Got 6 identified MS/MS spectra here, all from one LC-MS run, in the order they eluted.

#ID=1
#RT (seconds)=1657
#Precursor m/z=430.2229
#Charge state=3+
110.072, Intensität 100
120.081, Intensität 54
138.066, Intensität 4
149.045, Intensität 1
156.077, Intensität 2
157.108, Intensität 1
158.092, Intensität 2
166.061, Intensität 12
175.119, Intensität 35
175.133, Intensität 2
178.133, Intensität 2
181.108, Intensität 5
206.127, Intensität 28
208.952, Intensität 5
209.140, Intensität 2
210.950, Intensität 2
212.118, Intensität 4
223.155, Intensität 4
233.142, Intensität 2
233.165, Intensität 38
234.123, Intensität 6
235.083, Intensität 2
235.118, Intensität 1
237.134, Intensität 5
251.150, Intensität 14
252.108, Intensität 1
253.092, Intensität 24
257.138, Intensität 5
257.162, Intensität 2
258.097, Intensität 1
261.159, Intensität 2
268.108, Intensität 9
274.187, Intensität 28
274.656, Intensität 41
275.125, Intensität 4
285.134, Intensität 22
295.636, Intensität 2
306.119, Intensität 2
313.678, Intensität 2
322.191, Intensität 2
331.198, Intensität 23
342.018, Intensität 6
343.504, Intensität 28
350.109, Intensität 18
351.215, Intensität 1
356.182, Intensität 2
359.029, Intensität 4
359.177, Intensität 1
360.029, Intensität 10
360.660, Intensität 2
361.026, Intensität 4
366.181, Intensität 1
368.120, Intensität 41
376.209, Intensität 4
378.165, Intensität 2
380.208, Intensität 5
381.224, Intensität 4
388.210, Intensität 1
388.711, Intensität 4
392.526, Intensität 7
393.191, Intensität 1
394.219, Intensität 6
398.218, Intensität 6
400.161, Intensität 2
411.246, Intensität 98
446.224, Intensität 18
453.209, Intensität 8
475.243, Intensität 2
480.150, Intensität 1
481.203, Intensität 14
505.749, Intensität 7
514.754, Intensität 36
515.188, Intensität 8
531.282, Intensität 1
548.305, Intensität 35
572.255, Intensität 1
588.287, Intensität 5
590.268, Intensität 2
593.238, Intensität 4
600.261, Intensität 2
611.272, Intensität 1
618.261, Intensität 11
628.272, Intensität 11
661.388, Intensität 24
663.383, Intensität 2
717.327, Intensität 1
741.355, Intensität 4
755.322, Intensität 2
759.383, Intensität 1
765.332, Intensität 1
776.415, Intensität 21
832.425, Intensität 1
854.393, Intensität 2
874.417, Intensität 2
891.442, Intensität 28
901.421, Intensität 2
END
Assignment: LFHDDIHHVR - 99%
Mods: none
Formula: C58H85N19O15
Source protein: 11-beta-hydroxysteroid dehydrogenase 1 (HSD11B1, P28845)
Ion assignments: 175.119 (y1+), 274.187 (y2+), 411.246 (y3+), 206.127 (y3++), 548.305 (y4+), 274.656 (y4++), 661.388 (y5+), 331.198 (y5++), 776.415 (y6+), 388.711 (y6++), 891.442 (y7+), 446.224 (y7++), 514.754 (y8++), 343.504 (y8+++), 588.287 (y9++), 392.526 (y9+++), 261.159 (b2+), 398.218 (b3+), 628.272 (b5+), 741.355 (b6+), 157.108 (y1-H2O+), 158.092 (y1-NH3+), 257.162 (y2-NH3+), 394.219 (y3-NH3+), 531.282 (y4-NH3+), 759.383 (y6-NH3+), 874.417 (y7-NH3+), 505.749 (y8-H2O++), 380.208 (b3-H2O+), 233.165 (a2+), 209.140 (int(HV-CO)), 223.155 (int(IH-CO)), 237.134 (int(HV)), 251.150 (int(IH)), 253.092 (int(HD)), 257.138 (int(FH-CO)), 275.125 (int(HH)), 285.134 (int(FH)), 368.120 (int(HDD)), 388.210 (int(IHH)), 400.161 (int(FHD)), 481.203 (int(HDDI)), 515.188 (int(FHDD)), 110.072 (imm(H)), 120.081 (imm(F))

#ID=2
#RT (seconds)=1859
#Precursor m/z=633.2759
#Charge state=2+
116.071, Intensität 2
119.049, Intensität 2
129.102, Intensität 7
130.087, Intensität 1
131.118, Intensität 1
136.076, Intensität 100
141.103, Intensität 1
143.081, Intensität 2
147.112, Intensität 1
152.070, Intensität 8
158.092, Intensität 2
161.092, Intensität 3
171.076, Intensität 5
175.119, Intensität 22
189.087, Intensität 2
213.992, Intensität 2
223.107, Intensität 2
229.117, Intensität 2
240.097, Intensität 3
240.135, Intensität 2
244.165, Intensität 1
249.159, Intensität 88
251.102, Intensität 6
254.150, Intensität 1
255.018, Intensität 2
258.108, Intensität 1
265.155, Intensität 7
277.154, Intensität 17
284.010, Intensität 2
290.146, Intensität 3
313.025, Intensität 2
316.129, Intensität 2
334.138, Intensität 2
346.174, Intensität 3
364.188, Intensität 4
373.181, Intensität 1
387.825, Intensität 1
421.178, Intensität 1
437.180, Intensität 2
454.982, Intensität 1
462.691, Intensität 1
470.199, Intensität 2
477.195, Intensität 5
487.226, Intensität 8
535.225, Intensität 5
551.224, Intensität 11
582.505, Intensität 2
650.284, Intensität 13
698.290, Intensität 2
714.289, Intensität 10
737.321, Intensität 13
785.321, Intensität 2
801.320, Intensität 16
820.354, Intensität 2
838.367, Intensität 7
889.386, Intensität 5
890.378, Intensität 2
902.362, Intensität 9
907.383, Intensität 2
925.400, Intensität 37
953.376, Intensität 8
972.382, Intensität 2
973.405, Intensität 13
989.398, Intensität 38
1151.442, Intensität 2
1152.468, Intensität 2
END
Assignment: LYSTSYNM(+15.99)DR - 99%
Mods: oxidation on M8
Formula: C53H80N14O20S
Source protein: 11-beta-hydroxysteroid dehydrogenase 1 (HSD11B1, P28845)
Ion assignments: 175.119 (y1+), 290.146 (y2+), 437.180 (y3+), 551.224 (y4+), 714.289 (y5+), 801.320 (y6+), 902.362 (y7+), 989.398 (y8+), 1152.468 (y9+), 277.154 (b2+), 364.188 (b3+), 158.092 (y1-NH3+), 373.181 (y3-CH4SO+), 487.226 (y4-CH4SO+), 650.284 (y5-CH4SO+), 737.321 (y6-CH4SO+), 838.367 (y7-CH4SO+), 925.400 (y8-CH4SO+), 346.174 (b3-H2O+), 249.159 (a2+), 161.092 (int(ST-CO)), 171.076 (int(ST-H2O)), 189.087 (int(ST)), 223.107 (int(YS-CO)), 251.102 (int(YS)), 136.076 (imm(Y))

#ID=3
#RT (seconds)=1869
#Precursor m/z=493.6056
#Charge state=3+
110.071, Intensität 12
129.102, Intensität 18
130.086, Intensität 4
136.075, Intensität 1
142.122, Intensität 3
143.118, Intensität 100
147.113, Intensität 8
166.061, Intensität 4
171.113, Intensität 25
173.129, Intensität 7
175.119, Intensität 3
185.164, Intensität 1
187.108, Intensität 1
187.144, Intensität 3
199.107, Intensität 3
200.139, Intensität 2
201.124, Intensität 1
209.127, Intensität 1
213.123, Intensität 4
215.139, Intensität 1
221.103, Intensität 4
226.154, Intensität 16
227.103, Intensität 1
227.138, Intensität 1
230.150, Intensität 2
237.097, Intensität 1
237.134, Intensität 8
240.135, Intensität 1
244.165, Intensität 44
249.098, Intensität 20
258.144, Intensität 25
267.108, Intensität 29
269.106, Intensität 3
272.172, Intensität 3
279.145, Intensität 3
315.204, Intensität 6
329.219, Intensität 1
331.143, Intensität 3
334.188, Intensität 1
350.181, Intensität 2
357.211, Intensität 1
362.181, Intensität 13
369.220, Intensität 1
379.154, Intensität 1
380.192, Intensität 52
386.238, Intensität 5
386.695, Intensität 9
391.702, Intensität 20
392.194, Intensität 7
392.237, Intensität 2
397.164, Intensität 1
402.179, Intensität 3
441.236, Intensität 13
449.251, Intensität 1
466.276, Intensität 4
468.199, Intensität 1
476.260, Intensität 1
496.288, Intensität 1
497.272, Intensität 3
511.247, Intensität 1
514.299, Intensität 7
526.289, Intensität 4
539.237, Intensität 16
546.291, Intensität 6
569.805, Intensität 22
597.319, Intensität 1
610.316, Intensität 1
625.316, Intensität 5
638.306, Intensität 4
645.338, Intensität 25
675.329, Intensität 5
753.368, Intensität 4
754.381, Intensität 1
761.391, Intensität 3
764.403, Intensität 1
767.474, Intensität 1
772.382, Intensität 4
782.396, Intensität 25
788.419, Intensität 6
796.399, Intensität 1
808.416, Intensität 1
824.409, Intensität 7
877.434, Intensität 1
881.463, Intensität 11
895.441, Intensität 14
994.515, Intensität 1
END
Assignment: (+42.01)-KAVSGIVHMQAAPK - 90%
Mods: acetylation on the N-terminus
Formula: C65H111N19O18S
Source protein: 11-beta-hydroxysteroid dehydrogenase 1 (HSD11B1, P28845)
Ion assignments: 147.113 (y1+), 244.165 (y2+), 315.204 (y3+), 386.238 (y4+), 514.299 (y5+), 645.338 (y6+), 782.396 (y7+), 391.702 (y7++), 881.463 (y8+), 441.236 (y8++), 526.289 (y10++), 569.805 (y11++), 171.113 (b1+), 129.102 (y1-H2O+), 130.086 (y1-NH3+), 226.154 (y2-H2O+), 227.138 (y2-NH3+), 497.272 (y5-NH3+), 143.118 (a1+), 187.108 (int(VS)), 237.134 (int(VH)), 240.135 (int(AAP)), 258.144 (int(AVS)), 269.106 (int(HM)), 331.143 (int(MQA)), 357.211 (int(VSGI)), 397.164 (int(HMQ)), 402.179 (int(MQAA)), 468.199 (int(HMQA)), 110.071 (imm(H))

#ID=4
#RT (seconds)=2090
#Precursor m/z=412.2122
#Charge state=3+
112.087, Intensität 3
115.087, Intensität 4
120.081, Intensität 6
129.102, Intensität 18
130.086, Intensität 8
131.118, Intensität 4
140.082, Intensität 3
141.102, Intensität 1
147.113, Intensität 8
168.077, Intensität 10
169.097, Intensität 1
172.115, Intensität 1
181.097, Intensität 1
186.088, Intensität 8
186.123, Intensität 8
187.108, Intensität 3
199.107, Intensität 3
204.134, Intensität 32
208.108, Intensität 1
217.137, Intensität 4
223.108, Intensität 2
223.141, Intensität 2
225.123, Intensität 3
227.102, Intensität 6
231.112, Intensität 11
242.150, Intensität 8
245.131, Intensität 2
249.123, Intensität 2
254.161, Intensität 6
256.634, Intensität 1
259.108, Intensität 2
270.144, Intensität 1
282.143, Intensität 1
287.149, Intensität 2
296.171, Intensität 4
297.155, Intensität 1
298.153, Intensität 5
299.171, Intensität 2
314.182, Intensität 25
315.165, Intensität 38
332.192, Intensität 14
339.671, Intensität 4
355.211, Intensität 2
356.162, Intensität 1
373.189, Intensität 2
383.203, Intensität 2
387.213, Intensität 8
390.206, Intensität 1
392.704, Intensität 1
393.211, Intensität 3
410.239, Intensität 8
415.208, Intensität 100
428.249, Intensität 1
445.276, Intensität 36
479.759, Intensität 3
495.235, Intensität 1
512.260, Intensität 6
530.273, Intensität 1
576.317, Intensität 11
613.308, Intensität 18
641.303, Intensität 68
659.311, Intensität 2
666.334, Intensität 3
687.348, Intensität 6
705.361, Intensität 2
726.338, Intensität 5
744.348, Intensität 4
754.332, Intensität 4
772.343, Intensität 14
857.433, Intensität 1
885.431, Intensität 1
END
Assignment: EFRPEMLQGK - 99%
Mods: none
Formula: C54H87N15O16S
Source protein: 11-beta-hydroxysteroid dehydrogenase 1 (HSD11B1, P28845)
Ion assignments: 147.113 (y1+), 204.134 (y2+), 332.192 (y3+), 445.276 (y4+), 223.141 (y4++), 576.317 (y5+), 705.361 (y6+), 479.759 (y8++), 530.273 (b4+), 659.311 (b5+), 129.102 (y1-H2O+), 130.086 (y1-NH3+), 186.123 (y2-H2O+), 187.108 (y2-NH3+), 314.182 (y3-H2O+), 315.165 (y3-NH3+), 428.249 (y4-NH3+), 687.348 (y6-H2O+), 392.704 (y7-H2O++), 259.108 (b2-H2O+), 415.208 (b3-H2O+), 208.108 (b3-H2O++), 512.260 (b4-H2O+), 256.634 (b4-H2O++), 641.303 (b5-H2O+), 772.343 (b6-H2O+), 885.431 (b7-H2O+), 249.123 (a2+), 186.088 (int(QG)), 199.107 (int(PE-CO)), 217.137 (int(ML-CO)), 227.102 (int(PE)), 242.150 (int(LQ)), 245.131 (int(ML)), 254.161 (int(RP)), 299.171 (int(LQG)), 373.189 (int(MLQ)), 383.203 (int(RPE)), 112.087 (imm(R-NH3)), 120.081 (imm(F))

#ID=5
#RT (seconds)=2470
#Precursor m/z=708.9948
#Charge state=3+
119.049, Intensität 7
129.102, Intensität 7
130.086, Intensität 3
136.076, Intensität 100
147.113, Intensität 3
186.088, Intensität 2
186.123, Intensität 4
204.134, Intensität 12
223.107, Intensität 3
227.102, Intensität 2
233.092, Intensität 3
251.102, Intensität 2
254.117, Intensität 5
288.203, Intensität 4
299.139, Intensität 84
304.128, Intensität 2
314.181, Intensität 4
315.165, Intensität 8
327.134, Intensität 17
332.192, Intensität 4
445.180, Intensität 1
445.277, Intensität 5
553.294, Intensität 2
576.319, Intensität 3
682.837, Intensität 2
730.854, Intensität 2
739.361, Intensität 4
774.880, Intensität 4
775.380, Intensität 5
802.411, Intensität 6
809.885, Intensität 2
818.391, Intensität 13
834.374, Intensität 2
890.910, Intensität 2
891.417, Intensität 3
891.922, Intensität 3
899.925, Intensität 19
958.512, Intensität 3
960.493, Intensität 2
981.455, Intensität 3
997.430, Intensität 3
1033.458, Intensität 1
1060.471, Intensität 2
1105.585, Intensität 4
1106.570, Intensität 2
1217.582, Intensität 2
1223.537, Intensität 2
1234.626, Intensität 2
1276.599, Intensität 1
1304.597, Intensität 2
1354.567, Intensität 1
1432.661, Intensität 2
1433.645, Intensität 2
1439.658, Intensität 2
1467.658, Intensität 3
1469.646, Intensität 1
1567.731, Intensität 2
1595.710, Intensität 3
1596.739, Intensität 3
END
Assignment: YYYSANEEFRPEMLQGK - 99%
Mods: none
Formula: C96H137N23O30S
Source protein: 11-beta-hydroxysteroid dehydrogenase 1 (HSD11B1, P28845)
Ion assignments: 147.113 (y1+), 204.134 (y2+), 332.192 (y3+), 445.277 (y4+), 576.319 (y5+), 802.411 (y7+), 958.512 (y8+), 1105.585 (y9+), 553.294 (y9++), 1234.626 (y10+), 739.361 (y12++), 774.880 (y13++), 818.391 (y14++), 899.925 (y15++), 981.455 (y16++), 327.134 (b2+), 129.102 (y1-H2O+), 130.086 (y1-NH3+), 186.123 (y2-H2O+), 314.181 (y3-H2O+), 315.165 (y3-NH3+), 730.854 (y12-NH3++), 809.885 (y14-NH3++), 890.910 (y15-H2O++), 891.417 (y15-NH3++), 299.139 (a2+), 186.088 (int(AN)), 223.107 (int(YS-CO)), 227.102 (int(PE)), 233.092 (int(YS-H2O)), 251.102 (int(YS)), 136.076 (imm(Y)), 775.380 (y13++ iso1), 891.922 (y15-NH3++ iso1)

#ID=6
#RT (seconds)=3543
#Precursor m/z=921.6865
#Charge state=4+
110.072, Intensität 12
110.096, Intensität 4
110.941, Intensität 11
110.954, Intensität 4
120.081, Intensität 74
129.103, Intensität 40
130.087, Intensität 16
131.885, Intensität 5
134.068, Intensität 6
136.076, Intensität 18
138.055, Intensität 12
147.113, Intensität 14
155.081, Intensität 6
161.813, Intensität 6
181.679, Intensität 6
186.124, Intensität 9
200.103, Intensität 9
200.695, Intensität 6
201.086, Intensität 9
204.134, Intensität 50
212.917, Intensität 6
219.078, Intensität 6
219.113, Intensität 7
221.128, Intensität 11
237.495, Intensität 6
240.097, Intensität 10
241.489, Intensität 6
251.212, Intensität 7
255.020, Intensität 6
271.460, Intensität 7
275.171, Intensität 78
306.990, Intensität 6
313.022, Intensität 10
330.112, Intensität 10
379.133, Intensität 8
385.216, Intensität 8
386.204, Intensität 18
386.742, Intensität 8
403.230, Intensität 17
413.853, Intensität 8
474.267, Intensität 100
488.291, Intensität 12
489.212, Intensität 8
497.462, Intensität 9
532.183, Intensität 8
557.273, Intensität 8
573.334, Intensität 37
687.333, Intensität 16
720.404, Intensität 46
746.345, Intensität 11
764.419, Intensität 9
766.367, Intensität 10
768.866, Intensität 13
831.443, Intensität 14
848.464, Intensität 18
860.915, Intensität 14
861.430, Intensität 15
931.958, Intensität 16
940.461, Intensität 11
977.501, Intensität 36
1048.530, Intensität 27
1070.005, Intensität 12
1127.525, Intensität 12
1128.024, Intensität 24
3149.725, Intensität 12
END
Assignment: (+43.01)-VSHC(+57.02)LELGAASAHYIAGTMEDMTFAEQFVAQAGK - 90%
Mods: carbamylation on the N-terminus and carbamidomethylation on C4
Formula: C159H243N43O52S3
Source protein: 11-beta-hydroxysteroid dehydrogenase 1 (HSD11B1, P28845)
Ion assignments: 147.113 (y1+), 204.134 (y2+), 275.171 (y3+), 403.230 (y4+), 474.267 (y5+), 573.334 (y6+), 720.404 (y7+), 848.464 (y8+), 977.501 (y9+), 129.103 (y1-H2O+), 130.087 (y1-NH3+), 186.124 (y2-H2O+), 386.204 (y4-NH3+), 831.443 (y8-NH3+), 200.103 (int(AQ)), 201.086 (int(AE)), 219.113 (int(FA)), 110.072 (imm(H)), 120.081 (imm(F)), 136.076 (imm(Y))

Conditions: Sample origin: Homo sapiens. The peptide ions were fragmented by HCD.